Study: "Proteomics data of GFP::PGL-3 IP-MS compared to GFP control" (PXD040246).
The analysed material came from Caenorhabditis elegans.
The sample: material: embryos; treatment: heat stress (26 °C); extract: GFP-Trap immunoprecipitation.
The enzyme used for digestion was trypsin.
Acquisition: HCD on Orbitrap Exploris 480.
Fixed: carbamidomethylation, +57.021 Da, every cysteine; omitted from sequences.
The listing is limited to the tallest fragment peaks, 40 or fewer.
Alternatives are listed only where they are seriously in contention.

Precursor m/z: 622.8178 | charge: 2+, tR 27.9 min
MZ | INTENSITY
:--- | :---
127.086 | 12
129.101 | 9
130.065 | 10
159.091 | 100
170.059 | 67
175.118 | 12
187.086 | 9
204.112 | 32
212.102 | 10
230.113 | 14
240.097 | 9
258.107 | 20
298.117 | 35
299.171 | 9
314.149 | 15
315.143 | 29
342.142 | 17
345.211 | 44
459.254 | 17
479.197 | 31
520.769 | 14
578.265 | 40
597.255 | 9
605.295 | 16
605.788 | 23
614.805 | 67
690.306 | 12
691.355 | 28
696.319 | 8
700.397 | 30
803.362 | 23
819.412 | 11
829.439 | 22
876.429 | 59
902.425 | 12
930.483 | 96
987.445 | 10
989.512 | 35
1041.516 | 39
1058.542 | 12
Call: WQTEGALNPTK
Estimated probability: 99%
Formula: C55H85N15O18
Explained intensity: 48%
Bonds covered: 6 of 10
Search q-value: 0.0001
Measured neutral mass: 1243.621 Da
Residues the ladder does not order: G5-L7, P9-K11
Explained peaks: 129.101 (y1-H2O) | 159.091 (immonium W) | 212.102 (int(NP)) | 230.113 (int(QT)) | 240.097 (int(EGA-H2O)) | 258.107 (int(EGA)) | 298.117 (b2-NH3) | 299.171 (int(ALN)) | 315.143 (b2) | 345.211 (y3) | 459.254 (y4) | 520.769 (y10-H2O^2) | 700.397 (y7) | 829.439 (y8) | 930.483 (y9) | 1041.516 (y10-NH3) | 1058.542 (y10)